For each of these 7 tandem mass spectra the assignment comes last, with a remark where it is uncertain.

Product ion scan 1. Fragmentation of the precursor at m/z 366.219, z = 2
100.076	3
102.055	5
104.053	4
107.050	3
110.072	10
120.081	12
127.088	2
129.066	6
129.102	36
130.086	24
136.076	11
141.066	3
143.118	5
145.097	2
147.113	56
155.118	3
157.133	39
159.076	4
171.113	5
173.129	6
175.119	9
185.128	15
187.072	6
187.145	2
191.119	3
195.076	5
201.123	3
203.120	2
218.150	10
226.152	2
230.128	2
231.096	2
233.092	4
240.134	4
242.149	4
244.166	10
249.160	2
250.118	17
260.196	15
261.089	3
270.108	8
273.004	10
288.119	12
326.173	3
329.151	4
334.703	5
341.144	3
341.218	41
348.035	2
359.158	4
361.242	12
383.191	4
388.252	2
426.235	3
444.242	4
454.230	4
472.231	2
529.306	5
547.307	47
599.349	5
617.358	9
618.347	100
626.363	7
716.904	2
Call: IAGETLK, 90%
Calculated monoisotopic mass: 730.4225 Da
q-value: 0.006
Order taken from the database: none
Assignments:
y1	147.11
y2	260.20
y3	361.24
y5	547.31
y6	618.35
b2	185.13
b3	242.15
y1-H2O	129.10
y1-NH3	130.09
b5-H2O	454.23
a2	157.13
internal-AG	129.07
internal-GE-CO	159.08
internal-GE	187.07
internal-ET	231.10
internal-GET-H2O	270.11
internal-GET	288.12
internal-AGET	359.16
imm E	102.06

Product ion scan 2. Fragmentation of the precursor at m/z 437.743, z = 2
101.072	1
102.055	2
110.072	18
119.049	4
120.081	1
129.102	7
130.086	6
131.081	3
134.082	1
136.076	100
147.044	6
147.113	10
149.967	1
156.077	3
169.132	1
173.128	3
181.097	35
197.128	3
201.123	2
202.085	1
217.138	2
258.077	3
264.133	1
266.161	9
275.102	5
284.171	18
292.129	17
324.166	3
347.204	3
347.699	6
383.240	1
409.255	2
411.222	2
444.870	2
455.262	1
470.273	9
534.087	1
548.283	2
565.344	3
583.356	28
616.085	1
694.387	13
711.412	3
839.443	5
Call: YQLSVHK, 98%
Calculated monoisotopic mass: 873.4709 Da
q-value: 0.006
Order taken from the database: none
Assignments:
y1	147.11
y2	284.17
y3	383.24
y4	470.27
y5	583.36
y6	711.41
b2	292.13
y1-H2O	129.10
y1-NH3	130.09
y2-H2O	266.16
y5-H2O	565.34
y6-NH3	694.39
y6-H2O^2+	347.20
y6-NH3^2+	347.70
b2-NH3	275.10
a2	264.13
internal-LS-CO	173.13
internal-LS	201.12
internal-SVH	324.17
imm Q	101.07
imm H	110.07
imm Y	136.08

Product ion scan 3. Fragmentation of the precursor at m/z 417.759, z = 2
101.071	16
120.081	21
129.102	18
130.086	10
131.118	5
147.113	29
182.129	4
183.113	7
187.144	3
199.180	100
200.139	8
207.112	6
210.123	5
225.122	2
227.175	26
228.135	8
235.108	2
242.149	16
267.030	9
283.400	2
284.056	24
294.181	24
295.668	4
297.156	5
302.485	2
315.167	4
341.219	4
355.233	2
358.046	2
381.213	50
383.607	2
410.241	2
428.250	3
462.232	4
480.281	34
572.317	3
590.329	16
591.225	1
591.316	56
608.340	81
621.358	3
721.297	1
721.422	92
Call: ILQVSFK, 95%
Calculated monoisotopic mass: 833.5011 Da
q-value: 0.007
Order taken from the database: none
Assignments:
y1	147.11
y2	294.18
y3	381.21
y4	480.28
y5	608.34
y6	721.42
b2	227.18
b3	355.23
y1-H2O	129.10
y1-NH3	130.09
y5-H2O	590.33
y5-NH3	591.32
y5-H2O^2+	295.67
a2	199.18
internal-QV-CO	200.14
internal-SF-CO	207.11
internal-QV	228.14
internal-SF	235.11
internal-LQ	242.15
internal-QVS-H2O	297.16
internal-QVS	315.17
internal-LQV	341.22
internal-LQVS	428.25
internal-QVSF	462.23
imm Q	101.07
imm F	120.08

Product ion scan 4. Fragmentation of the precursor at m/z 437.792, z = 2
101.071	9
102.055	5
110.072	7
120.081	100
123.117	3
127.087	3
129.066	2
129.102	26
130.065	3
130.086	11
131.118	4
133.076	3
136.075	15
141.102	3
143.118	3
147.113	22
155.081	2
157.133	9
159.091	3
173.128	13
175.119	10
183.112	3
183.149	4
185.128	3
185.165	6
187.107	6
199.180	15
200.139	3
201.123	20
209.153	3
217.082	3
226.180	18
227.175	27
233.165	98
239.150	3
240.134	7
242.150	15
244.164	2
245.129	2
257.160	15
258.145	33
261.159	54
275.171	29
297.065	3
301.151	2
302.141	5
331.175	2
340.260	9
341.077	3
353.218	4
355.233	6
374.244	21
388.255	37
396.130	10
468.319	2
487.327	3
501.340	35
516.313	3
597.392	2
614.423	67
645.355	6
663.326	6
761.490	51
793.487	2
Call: LFIILQK, 90%
Calculated monoisotopic mass: 873.5688 Da
Order taken from the database: none
Assignments:
y1	147.11
y2	275.17
y3	388.26
y4	501.34
y5	614.42
y6	761.49
b2	261.16
b3	374.24
b4	487.33
y1-H2O	129.10
y1-NH3	130.09
y2-H2O	257.16
y2-NH3	258.15
y5-NH3	597.39
a2	233.17
internal-II-CO	199.18
internal-II	227.18
internal-LQ	242.15
internal-IIL	340.26
internal-ILQ	355.23
internal-IILQ	468.32
imm Q	101.07
imm F	120.08

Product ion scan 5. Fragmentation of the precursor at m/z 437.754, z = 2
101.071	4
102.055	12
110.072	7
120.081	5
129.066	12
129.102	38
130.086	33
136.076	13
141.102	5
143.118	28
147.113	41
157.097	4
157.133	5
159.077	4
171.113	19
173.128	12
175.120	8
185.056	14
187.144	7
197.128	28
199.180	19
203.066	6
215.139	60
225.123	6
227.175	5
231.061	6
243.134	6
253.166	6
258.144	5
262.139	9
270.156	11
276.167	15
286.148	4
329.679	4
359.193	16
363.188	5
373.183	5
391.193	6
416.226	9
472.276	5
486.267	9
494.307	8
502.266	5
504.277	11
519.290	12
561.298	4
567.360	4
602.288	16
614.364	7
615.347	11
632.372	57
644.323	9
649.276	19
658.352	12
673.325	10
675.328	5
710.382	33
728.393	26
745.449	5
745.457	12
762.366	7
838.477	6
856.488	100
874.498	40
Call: EILRTDK, 98%
Calculated monoisotopic mass: 873.4920 Da
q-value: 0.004
Order taken from the database: none
Assignments:
y1	147.11
y2	262.14
y3	363.19
y4	519.29
y5	632.37
y6	745.46
b2	243.13
b6	728.39
y1-H2O	129.10
y1-NH3	130.09
y4-NH3	502.27
y5-H2O	614.36
y5-NH3	615.35
b2-H2O	225.12
b4-H2O	494.31
b6-H2O	710.38
a1	102.06
a2	215.14
p	874.50
internal-RTD	373.18
internal-LRTD	486.27

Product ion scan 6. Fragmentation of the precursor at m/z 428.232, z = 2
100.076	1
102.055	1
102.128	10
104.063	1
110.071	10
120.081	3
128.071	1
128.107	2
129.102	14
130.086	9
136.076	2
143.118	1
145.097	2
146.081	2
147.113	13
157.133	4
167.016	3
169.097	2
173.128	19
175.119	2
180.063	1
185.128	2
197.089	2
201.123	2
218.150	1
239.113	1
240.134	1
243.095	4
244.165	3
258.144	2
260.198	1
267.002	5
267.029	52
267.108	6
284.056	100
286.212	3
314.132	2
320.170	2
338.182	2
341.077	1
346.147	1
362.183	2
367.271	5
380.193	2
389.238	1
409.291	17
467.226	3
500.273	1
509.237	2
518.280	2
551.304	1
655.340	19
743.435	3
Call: SIHELEK, 35%
Assignments:
y1	147.11
y3	389.24
y4	518.28
y5	655.34
b2	201.12
b3	338.18
b4	467.23
y1-H2O	129.10
y1-NH3	130.09
y2-H2O	258.14
y4-H2O	500.27
b3-H2O	320.17
a2	173.13
internal-IHE-H2O	362.18
internal-IHE	380.19
internal-HELE	509.24
imm E	102.06
imm H	110.07

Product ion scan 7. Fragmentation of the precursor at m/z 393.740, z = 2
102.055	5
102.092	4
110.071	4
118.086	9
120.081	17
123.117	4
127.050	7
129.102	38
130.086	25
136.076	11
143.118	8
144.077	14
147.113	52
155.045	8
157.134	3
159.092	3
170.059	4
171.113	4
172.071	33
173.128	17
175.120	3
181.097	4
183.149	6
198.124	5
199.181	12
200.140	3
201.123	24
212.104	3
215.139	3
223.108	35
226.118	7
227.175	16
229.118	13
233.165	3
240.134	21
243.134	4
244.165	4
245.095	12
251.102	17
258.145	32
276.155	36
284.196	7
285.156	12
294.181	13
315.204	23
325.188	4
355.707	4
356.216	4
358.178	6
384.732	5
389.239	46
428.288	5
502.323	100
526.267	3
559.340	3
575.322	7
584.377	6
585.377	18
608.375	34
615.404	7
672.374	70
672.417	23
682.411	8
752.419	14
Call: NGILLEK, 95%
Calculated monoisotopic mass: 785.4647 Da
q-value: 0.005
Order taken from the database: N1-G2
Assignments:
y1	147.11
y2	276.16
y3	389.24
y4	502.32
y5	615.40
b2	172.07
b3	285.16
y1-H2O	129.10
y1-NH3	130.09
y2-H2O	258.15
b2-NH3	155.05
a2	144.08
p-H2O^2+	384.73
internal-GI-CO	143.12
internal-GI	171.11
internal-IL-CO	199.18
internal-LE-CO	215.14
internal-IL	227.18
internal-LE	243.13
internal-GIL	284.20
internal-LLE	356.22
imm E	102.06

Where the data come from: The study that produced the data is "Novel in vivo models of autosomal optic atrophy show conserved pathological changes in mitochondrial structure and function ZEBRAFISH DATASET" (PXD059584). The sample under study is from Danio rerio. The sample was digested using trypsin. Instrument = Q Exactive. The peak lists were processed by MaxQuant, which moves fragments of known charge to their 1+ m/z.